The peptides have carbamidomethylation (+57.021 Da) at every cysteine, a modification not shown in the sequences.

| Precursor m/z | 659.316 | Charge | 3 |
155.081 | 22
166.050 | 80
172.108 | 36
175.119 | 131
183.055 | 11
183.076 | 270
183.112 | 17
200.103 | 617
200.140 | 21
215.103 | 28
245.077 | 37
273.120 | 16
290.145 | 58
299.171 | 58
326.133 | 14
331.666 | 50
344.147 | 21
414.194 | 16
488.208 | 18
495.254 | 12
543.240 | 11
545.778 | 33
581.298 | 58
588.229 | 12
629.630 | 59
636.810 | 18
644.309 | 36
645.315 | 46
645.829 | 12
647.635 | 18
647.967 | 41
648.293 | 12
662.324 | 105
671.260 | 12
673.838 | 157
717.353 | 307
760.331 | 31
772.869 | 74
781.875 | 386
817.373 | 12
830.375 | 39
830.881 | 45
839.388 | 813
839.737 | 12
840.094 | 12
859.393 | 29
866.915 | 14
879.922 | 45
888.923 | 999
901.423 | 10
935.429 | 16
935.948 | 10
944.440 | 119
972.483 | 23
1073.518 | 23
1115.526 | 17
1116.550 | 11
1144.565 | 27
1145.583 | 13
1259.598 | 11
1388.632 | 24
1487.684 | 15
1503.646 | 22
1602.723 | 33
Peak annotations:
* 175.119 = y1 +R
* 290.145 = y2 +D
* 662.324 = y5 +SRE
* 331.666 = y5++
* 495.254 = y8++ +LVD
* 545.778 = y9++ +T
* 581.298 = y10++ +A
* 673.838 = y12++ +GQ
* 717.353 = y13++ +S
* 781.875 = y14++ +E
* 839.388 = y15++ +D
* 888.923 = y16++ +V
* 200.103 = b2 +AQ
* 299.171 = b3 +V
* 414.194 = b4 +D
* 543.240 = b5 +E
* 273.120 = y2-NH3
* 644.309 = y5-H2O
* 859.393 = y7-NH3
* 972.483 = y8-NH3
* 1073.518 = y9-NH3
* 1144.565 = y10-NH3
* 636.810 = y11-NH3++
* 772.869 = y14-H2O++
* 830.375 = y15-H2O++
* 830.881 = y15-NH3++
* 879.922 = y16-H2O++
* 944.440 = y17-NH3++
* 183.076 = b2-NH3
* 172.108 = a2
* 215.103 = int VD
* 245.077 = int DE
* 326.133 = int VDE-H2O
* 344.147 = int VDE
* 488.208 = int DSRE
Best hit: AQVDESGQATLVDSREDR
ID confidence: 99%
Calculated monoisotopic mass: 1974.9243 Da
Share of listed intensity explained: 88%
Protein match: Uncharacterized protein (RvY_12774-1, A0A1D1VKN4)
Protein positions: 32-49
Measured neutral mass: 1974.926 Da

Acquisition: The study's record names Ramazzottius varieornatus and Hypsibius exemplaris. Sample conditions: material: storage cells; treatment: starved 48 h. The protease here was trypsin. MS/MS on Orbitrap Exploris 480, fragmentation by HCD.